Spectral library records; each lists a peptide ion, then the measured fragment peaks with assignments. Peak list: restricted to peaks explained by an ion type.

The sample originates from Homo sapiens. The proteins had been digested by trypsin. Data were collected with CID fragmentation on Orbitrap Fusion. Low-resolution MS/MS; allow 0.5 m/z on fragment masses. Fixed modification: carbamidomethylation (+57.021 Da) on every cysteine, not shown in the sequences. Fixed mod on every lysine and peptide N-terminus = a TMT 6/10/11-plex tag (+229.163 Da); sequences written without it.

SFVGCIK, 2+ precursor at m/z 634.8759
289.4 89 a1
317.3 232 b1
376.3 402 y1
377.2 46 y1 isotope
436.4 133 a2
446.4 73 b2-H2O
464.3 463 b2
465.4 37 b2 isotope
489.6 218 y2
563.4 470 b3
564.4 71 b3 isotope
602.4 32 b4-H2O
620.4 224 b4
626.0 294 precursor-H2O 2+
649.3 142 y3
650.4 26 y3 isotope
706.7 999 y4
780.2 220 b5
781.4 46 b5 isotope
805.4 372 y5
806.6 51 y5 isotope
893.4 195 b6
894.4 42 b6 isotope
952.7 393 y6
Conf.: very likely, 90%
Other possibilities: SFVGCLK - long shot, 5%

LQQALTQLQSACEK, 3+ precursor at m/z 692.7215
376.4 420 y1
377.3 71 y1 isotope
471.3 70 b2
476.4 90 y6 2+
497.8 177 b7-H2O 2+
505.3 218 y2
506.8 270 b7 2+
532.8 212 y7 2+
563.5 999 b8 2+
618.3 53 b9-H2O 2+
627.6 192 b9 2+
647.4 114 y9 2+
662.1 484 b10-H2O 2+
665.3 645 y3
666.4 145 y3 isotope
671.0 913 b10 2+
706.7 123 b11 2+
736.4 329 y4
737.5 68 y4 isotope
783.4 297 b5
784.4 81 b5 isotope
786.5 125 b12 2+
805.3 118 y5-H2O
823.3 465 y5
824.4 101 y5 isotope
842.0 65 b13-H2O 2+
884.3 123 b6
951.7 242 y6
Conf.: near certain, 99%

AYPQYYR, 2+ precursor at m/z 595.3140
175.1 156 y1
273.2 122 a1
301.3 500 b1
321.2 212 y2-NH3
338.3 74 y2
436.3 187 a2
464.3 901 b2
465.2 90 b2 isotope
484.2 203 y3-NH3
501.3 95 y3
586.5 660 precursor-H2O 2+
689.3 945 b4
690.3 121 b4 isotope
726.3 999 y5
727.5 100 y5 isotope
824.4 236 a5
835.3 85 b5-NH3
852.3 946 b5
853.4 129 b5 isotope
889.3 634 y6
890.4 97 y6 isotope
1015.2 626 b6
1016.3 129 b6 isotope
Conf.: near certain, 98%